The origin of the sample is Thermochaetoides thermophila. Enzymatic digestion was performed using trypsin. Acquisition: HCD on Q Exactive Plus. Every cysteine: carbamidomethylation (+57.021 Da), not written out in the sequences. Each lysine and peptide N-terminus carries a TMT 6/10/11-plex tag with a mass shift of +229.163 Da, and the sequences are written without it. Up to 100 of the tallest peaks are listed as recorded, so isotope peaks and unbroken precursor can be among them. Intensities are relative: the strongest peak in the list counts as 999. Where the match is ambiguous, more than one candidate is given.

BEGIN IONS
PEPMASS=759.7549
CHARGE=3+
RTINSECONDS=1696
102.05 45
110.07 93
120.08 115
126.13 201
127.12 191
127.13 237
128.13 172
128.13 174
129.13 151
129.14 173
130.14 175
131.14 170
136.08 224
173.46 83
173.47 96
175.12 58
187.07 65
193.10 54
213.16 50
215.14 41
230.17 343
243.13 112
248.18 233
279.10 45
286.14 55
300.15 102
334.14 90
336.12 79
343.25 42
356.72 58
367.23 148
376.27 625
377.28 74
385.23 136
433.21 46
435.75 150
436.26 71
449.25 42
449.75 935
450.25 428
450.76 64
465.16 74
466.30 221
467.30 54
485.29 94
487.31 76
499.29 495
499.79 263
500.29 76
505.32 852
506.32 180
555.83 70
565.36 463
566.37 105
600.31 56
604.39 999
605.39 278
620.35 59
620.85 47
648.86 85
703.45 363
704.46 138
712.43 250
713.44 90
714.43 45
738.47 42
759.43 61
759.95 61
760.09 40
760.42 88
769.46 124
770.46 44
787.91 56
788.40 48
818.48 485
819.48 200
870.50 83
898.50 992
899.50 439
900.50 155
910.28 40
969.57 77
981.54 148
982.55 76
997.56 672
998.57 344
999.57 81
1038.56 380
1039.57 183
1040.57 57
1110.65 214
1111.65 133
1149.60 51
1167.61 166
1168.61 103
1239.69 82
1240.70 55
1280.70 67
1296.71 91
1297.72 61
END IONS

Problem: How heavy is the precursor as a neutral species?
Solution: 2276.243 Da; that is (m/z − 1.00728) times 3.

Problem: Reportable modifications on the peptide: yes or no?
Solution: The answer is no.

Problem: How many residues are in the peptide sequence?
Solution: Peptide length = 16 residues.

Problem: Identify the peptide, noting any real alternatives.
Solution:
#1 HVVFGEVLEGYDVVEK - 99%

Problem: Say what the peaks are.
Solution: y_1 at 376.27; y_2 at 505.32; y_3 at 604.39; y_4 at 703.45; y_5 at 818.48; y_6 at 981.54; y_7 at 1038.56; y_8 at 1167.61; y_9 at 1280.70; b_1 at 367.23; b_2 at 466.30; b_3 at 565.36; b_4 at 712.43; b_4 2+ at 356.72; b_5 at 769.46; b_5 2+ at 385.23; b_6 at 898.50; b_6 2+ at 449.75; b_7 at 997.56; b_7 2+ at 499.29; b_8 at 1110.65; b_8 2+ at 555.83; b_9 at 1239.69; b_9 2+ at 620.35; b_10 at 1296.71; b_10 2+ at 648.86; b_12 2+ at 787.91; y_2-H2O at 487.31; y_8-H2O at 1149.60; a_6 at 870.50; a_7 at 969.57; internal GE at 187.07; internal VL at 213.16; internal LE-CO at 215.14; internal LE at 243.13; internal YD at 279.10; internal GEV at 286.14; internal LEG at 300.15; internal FGE at 334.14; internal GYD at 336.12; internal VFGE at 433.21; internal EGYD at 465.16; imm. E at 102.05; imm. H at 110.07; imm. F at 120.08; imm. Y at 136.08; whole tag at 230.17; reporter at 126.13; reporter at 127.12; reporter at 127.13; reporter at 128.13; reporter at 128.13; reporter at 129.13; reporter at 129.14; reporter at 130.14; reporter at 131.14; y_1 M+1 at 377.28; b_6 2+ M+1 at 450.25; b_6 2+ M+2 at 450.76; b_2 M+1 at 467.30; b_7 2+ M+1 at 499.79; b_7 2+ M+2 at 500.29; y_2 M+1 at 506.32; b_3 M+1 at 566.37; y_3 M+1 at 605.39; b_9 2+ M+1 at 620.85; y_4 M+1 at 704.46; b_4 M+1 at 713.44; b_5 M+1 at 770.46; y_5 M+1 at 819.48; b_6 M+1 at 899.50; b_6 M+2 at 900.50; y_6 M+1 at 982.55; b_7 M+1 at 998.57; b_7 M+2 at 999.57; y_7 M+1 at 1039.57; y_7 M+2 at 1040.57; b_8 M+1 at 1111.65; y_8 M+1 at 1168.61; b_9 M+1 at 1240.70; b_10 M+1 at 1297.72